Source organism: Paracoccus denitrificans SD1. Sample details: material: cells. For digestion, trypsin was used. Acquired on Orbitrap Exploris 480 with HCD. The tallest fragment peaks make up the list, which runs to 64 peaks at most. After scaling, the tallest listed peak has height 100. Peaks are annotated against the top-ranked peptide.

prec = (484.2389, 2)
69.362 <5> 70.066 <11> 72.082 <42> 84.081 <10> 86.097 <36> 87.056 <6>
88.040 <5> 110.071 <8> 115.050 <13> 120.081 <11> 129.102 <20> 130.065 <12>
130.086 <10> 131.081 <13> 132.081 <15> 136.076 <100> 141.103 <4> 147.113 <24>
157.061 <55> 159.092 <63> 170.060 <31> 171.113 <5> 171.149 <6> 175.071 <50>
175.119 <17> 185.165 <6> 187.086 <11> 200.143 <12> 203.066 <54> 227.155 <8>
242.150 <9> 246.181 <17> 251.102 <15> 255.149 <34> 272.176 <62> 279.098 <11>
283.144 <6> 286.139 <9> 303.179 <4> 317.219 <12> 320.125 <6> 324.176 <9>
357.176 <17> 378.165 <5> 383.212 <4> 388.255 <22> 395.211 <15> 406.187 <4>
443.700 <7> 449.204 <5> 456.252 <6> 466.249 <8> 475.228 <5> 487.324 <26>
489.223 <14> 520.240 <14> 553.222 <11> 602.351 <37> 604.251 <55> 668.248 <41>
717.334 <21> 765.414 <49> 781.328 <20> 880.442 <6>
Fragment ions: y1 147.113, y2 246.181, y3 317.219, y4 388.255, y5 487.324, y6 602.351, y7 765.414, y7++ 383.212, y8 880.442, b2 203.066, y1-H2O 129.102, y1-NH3 130.086, a2 175.071, internal VAA 242.150, internal DVA 286.139, internal DVAA 357.176, internal YDV 378.165, internal YDVA 449.204, immonium V 72.082, immonium K-NH3 84.081, immonium D 88.040, immonium Y 136.076
Proposed sequence: SDYDVAAVK - near certain, 99%
Mods: none; Chemical formula: C42H66N10O16; Monoisotopic mass: 966.4658 Da; Precursor mass error: -2.7 ppm; Share of listed intensity explained: 43%; Stretches of unproven order: none